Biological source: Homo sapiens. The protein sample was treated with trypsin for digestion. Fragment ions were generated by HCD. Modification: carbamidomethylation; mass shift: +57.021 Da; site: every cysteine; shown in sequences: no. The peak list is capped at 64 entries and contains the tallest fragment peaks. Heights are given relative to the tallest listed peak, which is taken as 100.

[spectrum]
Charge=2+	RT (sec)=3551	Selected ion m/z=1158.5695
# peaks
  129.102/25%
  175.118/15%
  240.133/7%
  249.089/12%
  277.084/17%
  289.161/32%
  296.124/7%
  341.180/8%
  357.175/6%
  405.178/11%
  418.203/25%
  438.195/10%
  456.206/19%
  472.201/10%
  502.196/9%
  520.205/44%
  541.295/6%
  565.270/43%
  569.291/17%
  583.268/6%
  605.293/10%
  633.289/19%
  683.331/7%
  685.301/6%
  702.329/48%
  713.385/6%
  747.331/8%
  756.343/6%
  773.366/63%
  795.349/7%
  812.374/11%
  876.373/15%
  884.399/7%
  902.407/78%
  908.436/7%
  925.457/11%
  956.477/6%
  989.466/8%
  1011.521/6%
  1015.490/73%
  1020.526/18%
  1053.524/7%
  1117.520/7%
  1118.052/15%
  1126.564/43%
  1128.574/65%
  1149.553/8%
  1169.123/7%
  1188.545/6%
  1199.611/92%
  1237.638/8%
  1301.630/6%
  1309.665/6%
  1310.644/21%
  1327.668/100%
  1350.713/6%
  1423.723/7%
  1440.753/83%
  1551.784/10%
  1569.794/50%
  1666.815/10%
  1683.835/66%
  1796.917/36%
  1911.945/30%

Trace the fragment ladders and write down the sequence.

Precursor m/z 1158.5695, charge 2+, neutral mass 2315.124 Da.

y series, reading in from the C-terminus, initial value water plus a proton (19.018):
y1 175.118: +156.100 = R
y2 289.161: +114.043 = N
y3 418.203: +129.042 = E
y4 565.270: +147.067 = F
y5 702.329: +137.059 = H
y6 773.366: +71.037 = A
y7 902.407: +129.041 = E
y8 1015.490: +113.083 = L/I
y9 1128.574: +113.084 = L/I
y10 1199.611: +71.037 = A
y11 1327.668: +128.057 = Q
y12 1440.753: +113.085 = L/I
y13 1569.794: +129.041 = E
y14 1683.835: +114.041 = N
y15 1796.917: +113.082 = L/I
y16 1911.945: +115.028 = D
The gap from the last y ion to the whole peptide (MH+) is 404.19, which corresponds to a gap of unknown composition

b series, read from the N-terminus, beginning at a proton (1.007):
b2 277.084: +276.077 = a gap that could be E + M(+15.99)
b3 405.178: +128.094 = K
b4 520.205: +115.027 = D
b5 633.289: +113.084 = L/I
b6 747.331: +114.042 = N
b7 876.373: +129.042 = E
b9 1117.520: +241.147 = a gap that could be L/I + Q
b10 1188.545: +71.025 = A
b11 1301.630: +113.085 = L/I

What the steps support is [276.077]KDLNELQALLEAHFENR; they leave the rest open. Each L may be isoleucine.

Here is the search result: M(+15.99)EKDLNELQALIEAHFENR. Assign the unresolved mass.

276.077: M(+15.99)E, 276.078 by calculation
Its calculated mass is 2315.122 Da, and the precursor gives 2315.124.

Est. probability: 99%
Fragment matches: 175.118 -> y1; 249.089 -> a2; 277.084 -> b2; 289.161 -> y2; 341.180 -> b3-64; 357.175 -> internal LNE; 405.178 -> b3; 418.203 -> y3; 456.206 -> b4-64; 472.201 -> internal DLNE; 502.196 -> b4-18; 520.205 -> b4; 565.270 -> y4; 569.291 -> b5-64; 605.293 -> a5; 633.289 -> b5; 683.331 -> b6-64; 685.301 -> y5-17; 702.329 -> y5; 747.331 -> b6; 756.343 -> y6-17; 773.366 -> y6; 812.374 -> b7-64; 876.373 -> b7; 884.399 -> y7-18; 902.407 -> y7; 925.457 -> b8-64; 956.477 -> y16^2; 1011.521 -> y17-18^2; 1015.490 -> y8; 1020.526 -> y17^2; 1117.520 -> b9; 1126.564 -> precursor-64^2; 1128.574 -> y9; 1149.553 -> precursor-18^2; 1188.545 -> b10; 1199.611 -> y10; 1237.638 -> b11-64; 1301.630 -> b11; 1309.665 -> y11-18; 1310.644 -> y11-17; 1327.668 -> y11; 1350.713 -> b12-64; 1423.723 -> y12-17; 1440.753 -> y12; 1551.784 -> y13-18; 1569.794 -> y13; 1666.815 -> y14-17; 1683.835 -> y14; 1796.917 -> y15; 1911.945 -> y16